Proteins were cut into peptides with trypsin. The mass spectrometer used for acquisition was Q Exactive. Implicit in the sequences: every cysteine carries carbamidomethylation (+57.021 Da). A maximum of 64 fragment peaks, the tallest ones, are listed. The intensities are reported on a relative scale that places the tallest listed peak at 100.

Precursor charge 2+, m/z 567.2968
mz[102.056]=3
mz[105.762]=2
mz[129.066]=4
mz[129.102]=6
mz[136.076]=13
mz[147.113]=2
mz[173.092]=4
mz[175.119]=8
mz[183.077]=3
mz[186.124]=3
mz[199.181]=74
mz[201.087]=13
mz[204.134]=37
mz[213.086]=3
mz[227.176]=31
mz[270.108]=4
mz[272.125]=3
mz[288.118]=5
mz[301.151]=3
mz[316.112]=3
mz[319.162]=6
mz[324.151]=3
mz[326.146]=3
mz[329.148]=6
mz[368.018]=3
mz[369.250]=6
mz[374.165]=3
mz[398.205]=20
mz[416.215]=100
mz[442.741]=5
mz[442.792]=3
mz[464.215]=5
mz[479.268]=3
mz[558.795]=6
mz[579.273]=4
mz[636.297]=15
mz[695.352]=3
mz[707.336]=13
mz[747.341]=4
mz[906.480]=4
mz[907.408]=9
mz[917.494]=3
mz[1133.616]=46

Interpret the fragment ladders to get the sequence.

The precursor m/z of 567.2968 at charge 2+ translates to a neutral mass of 1132.579 Da.

From the C-terminus, the y series, with water plus one proton (19.018) as its origin:
y1 147.113: +128.095 = K
y2 204.134: +57.021 = G
y3 319.162: +115.028 = D
y4 416.215: +97.053 = P
y5 579.273: +163.058 = Y
y6 636.297: +57.024 = G
y7 707.336: +71.039 = A
y9 907.408: +200.072 = tentatively A + E, order unknown
MH+ exceeds the last y ion by 226.18, corresponding to a mass that would fit L/I + L/I

Reading, N- to C-terminus: {226.18}{200.072}AGYPDGK (unresolved stretches are given as masses).

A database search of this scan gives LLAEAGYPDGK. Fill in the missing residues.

LL weighs 226.168, for the gap of 226.18.
AE weighs 200.080, for the gap of 200.072.
Its calculated mass is 1132.576 Da, and the precursor gives 1132.579.

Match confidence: 99%
Identified fragments: 416.22 (y4) | 199.18 (a2) | 204.13 (y2) | 227.18 (b2) | 398.21 (y4-H2O) | 636.30 (y6) | 201.09 (int AE) | 707.34 (y7) | 136.08 (immonium Y) | 907.41 (y9) | 329.15 (int AEAG) | 129.10 (y1-H2O) | 319.16 (y3) | 129.07 (int AG) | 173.09 (int AE-CO) | 270.11 (int PDG) | 579.27 (y5) | 272.13 (int AEA) | 102.06 (immonium E) | 186.12 (y2-H2O) | 213.09 (int PD) | 301.15 (y3-H2O) | 183.08 (int AE-H2O) | 147.11 (y1)